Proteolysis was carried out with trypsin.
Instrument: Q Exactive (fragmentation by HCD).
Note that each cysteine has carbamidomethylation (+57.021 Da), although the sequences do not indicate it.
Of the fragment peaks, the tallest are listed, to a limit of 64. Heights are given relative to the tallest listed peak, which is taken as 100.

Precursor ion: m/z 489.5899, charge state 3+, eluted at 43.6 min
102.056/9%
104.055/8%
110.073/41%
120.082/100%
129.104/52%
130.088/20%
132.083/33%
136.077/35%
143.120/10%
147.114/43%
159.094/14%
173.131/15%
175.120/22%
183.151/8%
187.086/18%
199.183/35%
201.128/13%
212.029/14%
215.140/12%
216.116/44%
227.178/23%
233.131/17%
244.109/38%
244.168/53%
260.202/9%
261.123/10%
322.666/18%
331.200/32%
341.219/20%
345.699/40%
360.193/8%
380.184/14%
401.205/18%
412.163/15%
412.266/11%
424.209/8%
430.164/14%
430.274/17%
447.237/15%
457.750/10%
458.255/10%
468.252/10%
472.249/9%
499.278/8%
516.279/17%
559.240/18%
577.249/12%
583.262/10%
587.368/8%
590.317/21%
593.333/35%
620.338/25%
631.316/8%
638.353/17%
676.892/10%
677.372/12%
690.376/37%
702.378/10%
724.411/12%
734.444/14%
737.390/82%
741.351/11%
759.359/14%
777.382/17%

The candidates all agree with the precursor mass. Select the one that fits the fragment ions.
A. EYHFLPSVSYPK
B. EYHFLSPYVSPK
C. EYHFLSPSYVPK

EYHFLSPYVSPK, candidate B.

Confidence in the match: 0.99
Peak assignments:
- 120.082: Imm-F
- 244.168: y2
- 129.104: y1-H2O
- 147.114: y1
- 110.073: Imm-H
- 345.699: y6^2
- 690.376: y6
- 593.333: y5
- 136.077: Imm-Y
- 331.200: y3
- 130.088: y1-NH3
- 559.240: b4-H2O
- 430.274: y4
- 412.163: b3-H2O
- 759.359: b6-H2O
- 430.164: b3
- 380.184: b6-H2O^2
- 577.249: b4
- 412.266: y4-H2O
- 102.056: a1
- 360.193: int. PYV